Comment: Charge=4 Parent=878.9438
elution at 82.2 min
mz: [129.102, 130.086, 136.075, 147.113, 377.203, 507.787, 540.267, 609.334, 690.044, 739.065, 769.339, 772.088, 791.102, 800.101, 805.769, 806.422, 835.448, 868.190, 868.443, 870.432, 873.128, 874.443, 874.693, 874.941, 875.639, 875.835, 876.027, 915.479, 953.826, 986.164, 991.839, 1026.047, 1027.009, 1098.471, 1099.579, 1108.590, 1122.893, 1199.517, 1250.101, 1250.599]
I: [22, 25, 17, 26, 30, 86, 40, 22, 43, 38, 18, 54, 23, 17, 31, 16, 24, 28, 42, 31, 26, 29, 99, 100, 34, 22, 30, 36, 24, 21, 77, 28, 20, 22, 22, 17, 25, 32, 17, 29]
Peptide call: TTLVARRTDNLIREGEIEFVTSNQNDYTEK - probable, 90%
Modifications: none
Matched intensity: 72%
Bond coverage: 10 of 29
Order taken from the database: T1-D9, N10-E16, I17-E18, S22-Q24, N25-D26, T28-E29
Matched peaks: 129.10 is y1-H2O | 130.09 is y1-NH3 | 136.08 is imm(Y) | 147.11 is y1 | 377.20 is y3 | 507.79 is b9^2 | 540.27 is y4 | 609.33 is b16^3 | 690.04 is b18^3 | 739.07 is b19^3 | 769.34 is y6 | 772.09 is b20^3 | 805.77 is b21^3 | 874.44 is precursor-H2O^4 | 874.69 is precursor-NH3^4 | 874.94 is precursor-NH3^4 13C | 915.48 is b24^3 | 991.84 is b26^3 | 1026.05 is b18-NH3^2 | 1098.47 is y9 | 1099.58 is b19-NH3^2 | 1122.89 is b29^3 | 1199.52 is y10 | 1250.10 is y21^2 | 1250.60 is y21^2 13C

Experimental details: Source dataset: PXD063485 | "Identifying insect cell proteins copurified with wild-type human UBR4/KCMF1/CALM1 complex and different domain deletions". Sample species: Trichoplusia ni. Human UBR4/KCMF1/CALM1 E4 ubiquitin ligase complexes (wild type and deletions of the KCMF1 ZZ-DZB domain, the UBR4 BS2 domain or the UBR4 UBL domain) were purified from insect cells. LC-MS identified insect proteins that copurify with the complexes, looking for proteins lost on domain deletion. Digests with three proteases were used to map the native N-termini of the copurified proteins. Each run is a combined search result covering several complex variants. Proteins were cut into peptides with trypsin. The fragmentation method was HCD, and the measurements were made on Orbitrap Exploris 480.